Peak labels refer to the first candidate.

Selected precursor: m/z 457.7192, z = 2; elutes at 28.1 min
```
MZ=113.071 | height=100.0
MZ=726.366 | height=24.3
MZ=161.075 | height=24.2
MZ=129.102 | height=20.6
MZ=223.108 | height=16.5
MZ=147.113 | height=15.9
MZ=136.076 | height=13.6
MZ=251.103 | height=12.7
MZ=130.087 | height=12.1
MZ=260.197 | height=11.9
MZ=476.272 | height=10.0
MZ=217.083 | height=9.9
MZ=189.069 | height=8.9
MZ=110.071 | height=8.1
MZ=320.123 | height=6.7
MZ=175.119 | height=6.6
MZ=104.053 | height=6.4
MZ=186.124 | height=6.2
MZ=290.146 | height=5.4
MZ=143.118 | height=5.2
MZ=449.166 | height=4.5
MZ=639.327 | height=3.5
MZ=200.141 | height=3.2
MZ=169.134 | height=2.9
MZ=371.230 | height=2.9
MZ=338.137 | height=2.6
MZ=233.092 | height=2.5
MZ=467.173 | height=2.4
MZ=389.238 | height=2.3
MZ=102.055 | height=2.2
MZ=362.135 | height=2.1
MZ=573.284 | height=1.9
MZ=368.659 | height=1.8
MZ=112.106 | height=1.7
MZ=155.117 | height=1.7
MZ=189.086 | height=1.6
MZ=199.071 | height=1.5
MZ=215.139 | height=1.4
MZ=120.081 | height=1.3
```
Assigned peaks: 147.113 y1 +K, 260.197 y2 +L, 389.238 y3 +E, 476.272 y4 +S, 726.366 y6 +SY, 189.069 b2 +GM, 129.102 y1-H2O, 130.087 y1-NH3, 371.230 y3-H2O, 161.075 a2, 320.123 internal SYS-H2O, 338.137 internal SYS, 467.173 internal SYSE, 102.055 immonium E, 104.053 immonium M, 136.076 immonium Y
Candidate sequences: {"GMSYSELK": "confident"}
Modified residues: none | Error: +2.5 ppm | Explained intensity: 45% | Bond coverage: 5 of 7 | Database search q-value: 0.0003 | Source protein: corrinoid adenosyltransferase (cobO, S5ZLS1) | Observed mass: 913.424 Da | Order taken from the database: G1-M2, S3-Y4

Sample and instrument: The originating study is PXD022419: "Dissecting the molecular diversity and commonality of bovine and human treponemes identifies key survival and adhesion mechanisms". Sample details: organism: Treponema pedis; material: cell pellet. Digestion enzyme: trypsin. Source instrument: Q Exactive.